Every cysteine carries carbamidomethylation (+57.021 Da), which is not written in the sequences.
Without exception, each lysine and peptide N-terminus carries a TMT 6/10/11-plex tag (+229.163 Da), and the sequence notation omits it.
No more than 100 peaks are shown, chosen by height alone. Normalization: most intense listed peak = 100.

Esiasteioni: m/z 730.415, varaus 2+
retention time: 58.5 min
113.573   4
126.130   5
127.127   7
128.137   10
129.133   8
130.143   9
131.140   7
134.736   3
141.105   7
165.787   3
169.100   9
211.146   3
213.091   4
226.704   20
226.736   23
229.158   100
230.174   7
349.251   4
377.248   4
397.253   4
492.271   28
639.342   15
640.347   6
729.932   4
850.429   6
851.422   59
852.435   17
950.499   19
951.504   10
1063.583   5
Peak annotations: 229.158 -> y2; 851.422 -> b5; 492.271 -> b2; 950.499 -> b6; 852.435 -> b5 iso1; 639.342 -> b3; 951.504 -> b6 iso1; 128.137 -> tag reporter; 169.100 -> internal PA; 130.143 -> tag reporter; 129.133 -> tag reporter; 230.174 -> cleaved tag; 141.105 -> internal PA-CO; 131.140 -> tag reporter; 127.127 -> tag reporter; 640.347 -> b3 iso1; 1063.583 -> b7; 126.130 -> tag reporter; 213.091 -> internal PD; 377.248 -> b1; 349.251 -> a1; 397.253 -> y4; 211.146 -> y2-H2O
Shortlist:
- FDFPDVLPAPL	almost certain, 99%
Mods: only the fixed ones; Molecular formula: C69[13C]4H107N12[15N]O18; Intensity explained: 85%; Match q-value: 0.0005; Measured neutral mass: 1458.815 Da; Cleavage: one end was not made by the enzyme; Order not shown by the fragments: P4-D5, P8-A9, P10-L11

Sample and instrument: Derived from Arabidopsis thaliana. Conditions of this sample: material: whole seedlings. The peptides result from digestion with trypsin. MS instrument: Q Exactive | fragmentation: HCD.